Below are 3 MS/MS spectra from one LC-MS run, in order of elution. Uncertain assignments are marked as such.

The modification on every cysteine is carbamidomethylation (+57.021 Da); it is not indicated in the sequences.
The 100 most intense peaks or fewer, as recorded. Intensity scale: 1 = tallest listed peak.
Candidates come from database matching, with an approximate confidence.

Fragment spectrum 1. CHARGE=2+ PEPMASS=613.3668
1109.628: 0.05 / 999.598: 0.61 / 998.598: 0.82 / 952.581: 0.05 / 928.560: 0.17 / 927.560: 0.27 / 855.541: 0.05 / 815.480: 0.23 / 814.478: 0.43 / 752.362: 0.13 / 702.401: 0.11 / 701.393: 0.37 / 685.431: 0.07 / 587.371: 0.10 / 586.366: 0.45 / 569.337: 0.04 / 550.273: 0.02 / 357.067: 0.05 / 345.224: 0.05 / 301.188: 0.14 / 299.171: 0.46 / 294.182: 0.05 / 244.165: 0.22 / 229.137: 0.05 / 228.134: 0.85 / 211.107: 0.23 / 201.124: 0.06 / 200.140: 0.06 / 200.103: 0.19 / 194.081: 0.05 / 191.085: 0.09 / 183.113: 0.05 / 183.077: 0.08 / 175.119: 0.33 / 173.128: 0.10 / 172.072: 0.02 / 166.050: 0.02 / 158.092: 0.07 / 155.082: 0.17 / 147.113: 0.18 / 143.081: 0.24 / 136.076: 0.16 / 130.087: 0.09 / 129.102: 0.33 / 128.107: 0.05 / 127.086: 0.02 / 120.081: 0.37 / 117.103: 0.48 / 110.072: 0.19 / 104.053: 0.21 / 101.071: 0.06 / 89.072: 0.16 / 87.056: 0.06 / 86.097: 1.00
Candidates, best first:
1) VQALIDQLGLR: fair
2) VQALIDQLGIR: speculative
Leucine and isoleucine cannot be told apart here.
Matched peaks, taking the likeliest candidate:
  86.097 L/I immonium
  101.071 Q immonium
  158.092 y1-NH3
  175.119 y1
  200.103 internal QA
  200.140 a2
  211.107 b2-NH3
  228.134 b2
  229.137 b2 isotope
  299.171 b3
  345.224 y3
  569.337 y5-NH3
  586.366 y5
  587.371 y5 isotope
  701.393 y6
  702.401 y6 isotope
  814.478 y7
  815.480 y7 isotope
  927.560 y8
  928.560 y8 isotope
  998.598 y9
  999.598 y9 isotope
  1109.628 y10-NH3

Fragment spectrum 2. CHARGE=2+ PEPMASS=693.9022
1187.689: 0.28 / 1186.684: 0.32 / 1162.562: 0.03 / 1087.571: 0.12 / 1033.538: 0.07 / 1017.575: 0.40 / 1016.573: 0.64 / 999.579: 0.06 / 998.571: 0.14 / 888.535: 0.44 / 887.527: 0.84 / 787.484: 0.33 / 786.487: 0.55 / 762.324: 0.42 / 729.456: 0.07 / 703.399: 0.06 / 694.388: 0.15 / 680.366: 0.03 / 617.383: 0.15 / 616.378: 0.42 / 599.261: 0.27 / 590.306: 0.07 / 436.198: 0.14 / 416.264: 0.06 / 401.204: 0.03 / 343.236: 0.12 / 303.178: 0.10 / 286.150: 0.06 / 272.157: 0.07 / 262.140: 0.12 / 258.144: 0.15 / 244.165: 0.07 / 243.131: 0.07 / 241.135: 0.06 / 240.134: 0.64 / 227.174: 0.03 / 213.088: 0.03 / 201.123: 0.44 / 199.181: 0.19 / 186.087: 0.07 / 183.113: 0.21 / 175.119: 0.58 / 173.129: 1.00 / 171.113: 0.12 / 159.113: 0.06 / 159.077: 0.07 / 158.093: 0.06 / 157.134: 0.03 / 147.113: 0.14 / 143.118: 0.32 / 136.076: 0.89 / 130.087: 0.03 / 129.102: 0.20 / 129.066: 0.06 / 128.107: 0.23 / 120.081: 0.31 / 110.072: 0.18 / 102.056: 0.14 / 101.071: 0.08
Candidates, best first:
1) VTGLETGISLLQR: firm
Matched peaks:
  101.071 Q immonium
  102.056 E immonium
  143.118 internal GL-CO
  158.093 y1-NH3
  159.077 internal TG
  171.113 internal GL
  173.129 a2
  175.119 y1
  183.113 b2-H2O
  199.181 internal LL-CO
  201.123 b2
  227.174 internal LL
  240.134 b3-H2O
  241.135 b3-H2O isotope
  258.144 b3
  286.150 y2-NH3
  303.178 y2
  401.204 internal TGLE
  416.264 y3
  616.378 y5
  617.383 y5 isotope
  729.456 y6
  786.487 y7
  787.484 y7 isotope
  887.527 y8
  888.535 y8 isotope
  998.571 y9-H2O
  999.579 y9-H2O isotope
  1016.573 y9
  1017.575 y9 isotope
  1186.684 y11
  1187.689 y11 isotope

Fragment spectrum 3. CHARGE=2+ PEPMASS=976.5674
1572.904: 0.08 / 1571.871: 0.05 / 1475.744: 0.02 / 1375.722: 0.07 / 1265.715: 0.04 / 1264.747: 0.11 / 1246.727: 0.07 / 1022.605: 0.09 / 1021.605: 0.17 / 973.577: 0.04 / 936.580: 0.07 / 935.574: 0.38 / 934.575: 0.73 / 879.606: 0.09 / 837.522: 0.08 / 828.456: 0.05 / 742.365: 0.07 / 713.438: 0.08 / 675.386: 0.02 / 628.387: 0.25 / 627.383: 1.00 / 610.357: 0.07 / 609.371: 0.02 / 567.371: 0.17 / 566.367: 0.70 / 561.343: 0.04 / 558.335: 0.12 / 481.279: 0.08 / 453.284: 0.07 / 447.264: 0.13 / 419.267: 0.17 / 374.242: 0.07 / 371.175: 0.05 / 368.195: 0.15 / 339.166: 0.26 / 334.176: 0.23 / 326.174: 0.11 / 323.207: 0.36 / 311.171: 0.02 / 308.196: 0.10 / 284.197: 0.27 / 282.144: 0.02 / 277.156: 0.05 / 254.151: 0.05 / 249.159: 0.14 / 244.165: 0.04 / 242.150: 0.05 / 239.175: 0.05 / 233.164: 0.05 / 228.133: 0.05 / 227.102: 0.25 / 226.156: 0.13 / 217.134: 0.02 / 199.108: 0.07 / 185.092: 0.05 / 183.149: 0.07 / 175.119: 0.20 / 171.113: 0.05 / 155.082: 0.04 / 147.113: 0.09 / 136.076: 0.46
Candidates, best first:
1) LGLYIQGSVSPPLPGVNIK: firm
Matched peaks:
  136.076 Y immonium
  147.113 y1
  155.082 internal PG
  171.113 b2
  185.092 internal SP
  228.133 internal NI
  242.150 internal IQ
  249.159 internal LY-CO
  254.151 internal PGV
  277.156 internal LY
  282.144 internal SPP
  284.197 b3
  308.196 internal PPL
  334.176 internal GLY
  368.195 internal PGVN
  374.242 y3
  419.267 a4
  447.264 b4
  481.279 internal PGVNI
  561.343 internal PPLPGV
  610.357 y6-NH3
  627.383 y6
  628.387 y6 isotope
  837.522 y8
  934.575 y9
  935.574 y9 isotope
  936.580 y9 2nd isotope
  1021.605 y10
  1022.605 y10 isotope
  1246.727 y13-H2O

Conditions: Source organism: Arabidopsis thaliana. The sample: strain: Col-0; material: roots; treatment: naphthyl acetic acid; dose: 5 µM; time: 3 days after treatment (17 days growth); medium: 0.3x Murashige and Skoog, 1% sucrose, liquid; extract: anti-GFP co-immunoprecipitation of crosslinked microsomes. Proteolytic enzyme: trypsin. Acquired on Q Exactive.